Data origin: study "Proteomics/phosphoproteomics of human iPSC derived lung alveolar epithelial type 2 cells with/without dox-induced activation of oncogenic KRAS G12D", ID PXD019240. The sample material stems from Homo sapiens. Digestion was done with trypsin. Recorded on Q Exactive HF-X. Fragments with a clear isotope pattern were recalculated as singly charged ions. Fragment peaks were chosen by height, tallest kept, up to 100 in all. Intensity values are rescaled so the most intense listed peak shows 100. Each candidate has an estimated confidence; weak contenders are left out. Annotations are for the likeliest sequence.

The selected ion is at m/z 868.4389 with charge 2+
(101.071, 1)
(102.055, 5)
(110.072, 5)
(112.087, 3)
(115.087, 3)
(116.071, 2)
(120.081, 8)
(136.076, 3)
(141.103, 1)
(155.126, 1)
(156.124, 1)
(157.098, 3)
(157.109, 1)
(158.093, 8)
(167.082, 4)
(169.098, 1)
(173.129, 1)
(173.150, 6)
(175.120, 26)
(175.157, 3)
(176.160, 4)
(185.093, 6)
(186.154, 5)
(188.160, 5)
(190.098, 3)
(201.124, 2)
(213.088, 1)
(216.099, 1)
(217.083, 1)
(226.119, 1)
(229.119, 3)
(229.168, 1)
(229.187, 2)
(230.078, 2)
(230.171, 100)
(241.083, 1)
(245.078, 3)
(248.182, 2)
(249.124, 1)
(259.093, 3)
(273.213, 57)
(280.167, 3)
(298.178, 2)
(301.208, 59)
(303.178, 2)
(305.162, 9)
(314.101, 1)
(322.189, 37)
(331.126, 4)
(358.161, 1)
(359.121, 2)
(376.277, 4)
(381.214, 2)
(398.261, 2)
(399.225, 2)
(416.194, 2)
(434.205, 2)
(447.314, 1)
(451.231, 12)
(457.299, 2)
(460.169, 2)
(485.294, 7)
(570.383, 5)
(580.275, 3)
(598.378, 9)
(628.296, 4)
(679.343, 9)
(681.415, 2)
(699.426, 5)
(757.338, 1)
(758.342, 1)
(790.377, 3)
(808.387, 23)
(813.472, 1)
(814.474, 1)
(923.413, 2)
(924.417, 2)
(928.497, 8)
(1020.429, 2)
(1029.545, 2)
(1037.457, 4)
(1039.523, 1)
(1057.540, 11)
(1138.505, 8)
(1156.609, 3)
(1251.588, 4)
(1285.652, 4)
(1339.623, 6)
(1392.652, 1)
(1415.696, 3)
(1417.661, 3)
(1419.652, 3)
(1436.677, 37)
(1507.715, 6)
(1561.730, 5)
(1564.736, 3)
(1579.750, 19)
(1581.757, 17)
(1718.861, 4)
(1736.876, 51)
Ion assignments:
175.120: y1+ +R
322.189: y2+ +F
451.231: y3+ +E
580.275: y4+ +E
679.343: y5+ +V
808.387: y6+ +E
923.413: y7+ +D
1037.457: y8+ +N
1138.505: y9+ +T
1251.588: y10+ +L
301.208: b1+ +[TMT6plex]-A
398.261: b2+ +P
485.294: b3+ +S
598.378: b4+ +L
699.426: b5+ +T
813.472: b6+ +N
928.497: b7+ +D
1057.540: b8+ +E
1156.609: b9+ +V
1285.652: b10+ +E
157.109: y1-H2O+
158.093: y1-NH3+
305.162: y2-NH3+
434.205: y3-NH3+
790.377: y6-H2O+
1020.429: y8-NH3+
1417.661: y12-H2O+
681.415: b5-H2O+
1039.523: b8-H2O+
273.213: a1+
457.299: a3+
570.383: a4+
1029.545: a8+
157.098: internal-PS-CO
167.082: internal-PS-H2O
173.129: internal-SL-CO
185.093: internal-PS
201.124: internal-SL
216.099: internal-TN
217.083: internal-DE-CO
229.119: internal-EV
230.078: internal-ND
241.083: internal-EE-H2O
245.078: internal-DE
259.093: internal-EE
280.167: internal-PSL-H2O
298.178: internal-PSL
331.126: internal-TND
358.161: internal-EVE
359.121: internal-NDE
399.225: internal-PSLT
460.169: internal-TNDE
628.296: internal-PSLTND
102.055: Imm-E
112.087: Imm-R-NH3
120.081: Imm-F
230.171: whole tag
Best match: [TMT6plex]-APSLTNDEVEEFR - 0.99
Modifications: a TMT 6/10/11-plex tag on the N-terminus; Mass error: +0.3 ppm; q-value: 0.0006; Source protein: Probable ATP-dependent RNA helicase DDX10 (DDX10, Q13206); Residues: 537-549; Protein's organism: Homo sapiens; Residues the ladder does not order: none